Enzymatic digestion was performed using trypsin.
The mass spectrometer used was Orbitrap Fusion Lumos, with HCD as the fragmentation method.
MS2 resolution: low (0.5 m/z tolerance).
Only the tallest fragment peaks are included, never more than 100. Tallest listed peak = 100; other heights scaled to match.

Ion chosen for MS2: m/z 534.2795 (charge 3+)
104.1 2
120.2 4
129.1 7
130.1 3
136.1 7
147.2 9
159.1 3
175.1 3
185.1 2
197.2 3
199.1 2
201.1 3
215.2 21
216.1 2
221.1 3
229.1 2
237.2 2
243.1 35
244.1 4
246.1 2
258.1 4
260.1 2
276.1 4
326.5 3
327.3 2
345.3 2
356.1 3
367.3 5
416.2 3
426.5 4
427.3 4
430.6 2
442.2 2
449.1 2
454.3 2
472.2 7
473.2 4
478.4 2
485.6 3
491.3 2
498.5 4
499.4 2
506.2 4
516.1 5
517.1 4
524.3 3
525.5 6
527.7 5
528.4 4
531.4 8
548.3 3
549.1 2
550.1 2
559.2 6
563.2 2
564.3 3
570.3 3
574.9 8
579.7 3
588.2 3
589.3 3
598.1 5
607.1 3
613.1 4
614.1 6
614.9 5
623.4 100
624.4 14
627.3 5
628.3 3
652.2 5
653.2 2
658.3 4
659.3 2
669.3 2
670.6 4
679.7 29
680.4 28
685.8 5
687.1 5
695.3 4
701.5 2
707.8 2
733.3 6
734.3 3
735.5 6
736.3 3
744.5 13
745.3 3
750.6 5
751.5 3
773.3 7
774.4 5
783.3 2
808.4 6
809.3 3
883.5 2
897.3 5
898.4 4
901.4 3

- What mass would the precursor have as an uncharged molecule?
  Using (m/z − 1.00728) × 3, the mass is 1599.817 Da.

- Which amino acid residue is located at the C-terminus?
  K, lysine.

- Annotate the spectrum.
  147.2 is y1, 215.2 is a2, 243.1 is b2, 276.1 is y2, 356.1 is b3, 559.2 is y5, 574.9 is y10^2+, 623.4 is y11^2+, 658.3 is y6, 659.3 is y6 iso1, 679.7 is y12^2+, 744.5 is y13^2+, 773.3 is y7, 901.4 is y8

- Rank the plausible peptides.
  IEIPSC(+57.02)KDVSPVEK
Estimated confidence: very strong, 99%

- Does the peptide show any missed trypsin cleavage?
  missed=1; after K7.

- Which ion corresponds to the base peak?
  m/z 623.4, ion y11^2+, the last 11 residues (PSCKDVSPVEK), charge 2+.

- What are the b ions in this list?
  b2 and b3.

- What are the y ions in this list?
  y1, y2, y5, y6, y7, y8, y10, y11, y12 and y13.